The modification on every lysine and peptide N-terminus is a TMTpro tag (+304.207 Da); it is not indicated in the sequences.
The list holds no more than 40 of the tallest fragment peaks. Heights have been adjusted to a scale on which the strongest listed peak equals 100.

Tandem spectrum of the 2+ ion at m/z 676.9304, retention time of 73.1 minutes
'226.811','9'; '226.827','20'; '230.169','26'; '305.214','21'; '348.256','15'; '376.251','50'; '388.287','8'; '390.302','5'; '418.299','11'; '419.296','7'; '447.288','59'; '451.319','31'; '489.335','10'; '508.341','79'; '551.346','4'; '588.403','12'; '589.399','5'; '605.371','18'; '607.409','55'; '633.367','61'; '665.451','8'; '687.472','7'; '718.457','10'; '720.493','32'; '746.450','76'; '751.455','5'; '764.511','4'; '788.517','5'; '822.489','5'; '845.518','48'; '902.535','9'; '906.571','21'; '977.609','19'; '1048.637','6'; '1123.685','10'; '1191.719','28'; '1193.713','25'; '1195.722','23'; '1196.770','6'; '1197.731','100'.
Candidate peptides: {"AAWLVGK": 0.99}
Formula: C52[13C]14H107N11[15N]4O14 | Monoisotopic mass: 1351.8473 Da | Mass error: -0.8 ppm | Share of listed intensity explained: 65% | Cleavages seen: 6 of 6 | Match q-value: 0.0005 | Neutral mass: 1351.846 Da | Residues the ladder does not order: none
Assignments:
'226.811','9' unknown; '226.827','20' unknown; '230.169','26' unknown; '305.214','21' intact tag; '348.256','15' a1; '376.251','50' b1; '388.287','8' unknown; '390.302','5' unknown; '418.299','11' unknown; '419.296','7' a2; '447.288','59' b2; '451.319','31' y1; '489.335','10' unknown; '508.341','79' y2; '551.346','4' unknown; '588.403','12' unknown; '589.399','5' y3-18; '605.371','18' a3; '607.409','55' y3; '633.367','61' b3; '665.451','8' unknown; '687.472','7' unknown; '718.457','10' a4; '720.493','32' y4; '746.450','76' b4; '751.455','5' unknown; '764.511','4' unknown; '788.517','5' unknown; '822.489','5' unknown; '845.518','48' b5; '902.535','9' b6; '906.571','21' y5; '977.609','19' y6; '1048.637','6' unknown; '1123.685','10' unknown; '1191.719','28' unknown; '1193.713','25' unknown; '1195.722','23' unknown; '1196.770','6' unknown; '1197.731','100' unknown.
Another precursor seems to contribute: LAVVTIK/2 at m/z 676.46, with b2 489.335, b3 588.403, y3 665.451, b4 687.472, b5 788.517

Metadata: Proteins were cut into peptides with trypsin. Analysis was carried out on Orbitrap Fusion Lumos.